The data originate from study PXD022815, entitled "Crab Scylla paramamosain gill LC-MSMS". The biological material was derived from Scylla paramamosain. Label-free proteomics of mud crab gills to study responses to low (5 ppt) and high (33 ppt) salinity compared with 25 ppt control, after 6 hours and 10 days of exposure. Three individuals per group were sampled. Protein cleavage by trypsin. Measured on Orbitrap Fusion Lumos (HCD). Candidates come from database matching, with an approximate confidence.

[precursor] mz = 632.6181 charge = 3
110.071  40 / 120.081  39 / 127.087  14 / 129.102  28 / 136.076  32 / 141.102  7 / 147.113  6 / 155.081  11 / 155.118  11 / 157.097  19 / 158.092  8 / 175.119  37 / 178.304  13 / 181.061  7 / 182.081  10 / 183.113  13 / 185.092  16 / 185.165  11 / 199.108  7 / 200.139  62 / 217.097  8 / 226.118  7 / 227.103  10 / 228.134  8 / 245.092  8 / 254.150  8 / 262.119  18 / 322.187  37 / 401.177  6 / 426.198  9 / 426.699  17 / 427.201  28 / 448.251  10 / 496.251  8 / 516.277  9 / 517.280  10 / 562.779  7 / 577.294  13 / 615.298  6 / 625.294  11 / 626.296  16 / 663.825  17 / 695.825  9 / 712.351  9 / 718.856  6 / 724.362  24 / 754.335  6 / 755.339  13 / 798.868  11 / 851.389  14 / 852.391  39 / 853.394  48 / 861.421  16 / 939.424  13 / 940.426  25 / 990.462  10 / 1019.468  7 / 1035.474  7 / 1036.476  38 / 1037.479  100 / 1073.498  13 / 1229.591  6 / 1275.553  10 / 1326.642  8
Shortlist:
1) FNM[Oxidation]PPGVM[Oxidation]EHFETATR	98%
Chemical formula: C82H122N22O26S2
Calculated monoisotopic mass: 1894.8342 Da
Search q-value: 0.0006
Observed mass: 1894.832 Da
Peak annotations: 110.071 imm(H), 120.081 imm(F), 175.119 y1, 724.362 y6, 262.119 b2, 663.825 y12-CH4SO^2, 861.421 y7, 1073.498 y9-CH4SO, 577.294 y5, 448.251 y4, 990.462 y8, 695.825 y12^2, 158.092 y1-NH3, 1326.642 y12-CH4SO, 254.150 int(PGV), 245.092 b2-NH3, 1229.591 y11-CH4SO